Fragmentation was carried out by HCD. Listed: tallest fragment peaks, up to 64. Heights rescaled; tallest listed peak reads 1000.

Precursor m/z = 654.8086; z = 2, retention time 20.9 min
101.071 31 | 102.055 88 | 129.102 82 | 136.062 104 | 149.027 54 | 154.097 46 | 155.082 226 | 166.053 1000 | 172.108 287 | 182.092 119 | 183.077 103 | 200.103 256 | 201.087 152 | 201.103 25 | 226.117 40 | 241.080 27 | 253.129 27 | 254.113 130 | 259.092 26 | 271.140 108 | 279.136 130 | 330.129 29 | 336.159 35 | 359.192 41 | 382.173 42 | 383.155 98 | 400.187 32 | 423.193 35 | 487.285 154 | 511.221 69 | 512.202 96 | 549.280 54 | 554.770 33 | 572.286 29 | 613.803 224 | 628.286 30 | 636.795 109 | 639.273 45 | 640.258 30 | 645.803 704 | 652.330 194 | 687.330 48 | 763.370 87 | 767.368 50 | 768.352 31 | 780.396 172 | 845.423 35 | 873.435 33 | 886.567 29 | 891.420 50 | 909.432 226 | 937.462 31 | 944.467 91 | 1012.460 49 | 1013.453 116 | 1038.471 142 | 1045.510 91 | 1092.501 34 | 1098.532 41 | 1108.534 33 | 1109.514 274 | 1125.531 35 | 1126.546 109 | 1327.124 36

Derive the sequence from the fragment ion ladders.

The neutral mass is 1307.603 Da for the 2+ precursor at m/z 654.8086.

In the y series, reading runs from the C-terminus and begins at water plus a proton (19.018):
y1 166.053: +147.035 = M(+15.99)
y2 279.136: +113.083 = L/I
y3 336.159: +57.023 = G
y4 423.193: +87.034 = S
y6 652.330: +229.137 = perhaps K + T (order unknown)
y7 780.396: +128.066 = Q
y8 909.432: +129.036 = E
y9 1038.471: +129.039 = E
y10 1109.514: +71.043 = A
Gap between the last y ion and the whole peptide (MH+): 199.10 = perhaps A + Q (order unknown)

b ladder as read from the N-terminus, with a proton (1.007) as the base:
b2 200.103: +199.096 = perhaps A + Q (order unknown)
b3 271.140: +71.037 = A
b4 400.187: +129.047 = E

Reading, N- to C-terminus: [199.096]AEEQ[229.137]SGLM[Oxidation] (unresolved stretches are given as masses). Each L may be isoleucine.

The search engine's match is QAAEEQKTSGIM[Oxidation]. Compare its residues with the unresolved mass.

199.096 = QA (calculated 199.096)
229.137 = KT (calculated 229.143)
Whole peptide: calculated 1307.603 Da, measured 1307.603.

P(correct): 99%
Fragment annotation: 101.071: a1+; 102.055: imm(E); 166.053: y1+; 172.108: a2+; 182.092: b2-H2O+; 183.077: b2-NH3+; 200.103: b2+; 201.087: int(AE); 241.080: int(EE-H2O); 253.129: b3-H2O+; 254.113: b3-NH3+; 259.092: int(EE); 271.140: b3+; 279.136: y2+; 330.129: int(AEE); 336.159: y3+; 359.192: y4-CH4SO+; 382.173: b4-H2O+; 383.155: b4-NH3+; 400.187: b4+; 423.193: y4+; 511.221: b5-H2O+; 512.202: b5-NH3+; 572.286: b11++; 639.273: b6-H2O+; 640.258: b6-NH3+; 645.803: parent-H2O++; 652.330: y6+; 763.370: y7-NH3+; 767.368: b7-H2O+; 768.352: b7-NH3+; 780.396: y7+; 891.420: y8-H2O+; 909.432: y8+; 1012.460: b10-H2O+; 1013.453: b10-NH3+; 1038.471: y9+; 1045.510: y10-CH4SO+; 1109.514: y10+; 1126.546: b11-NH3+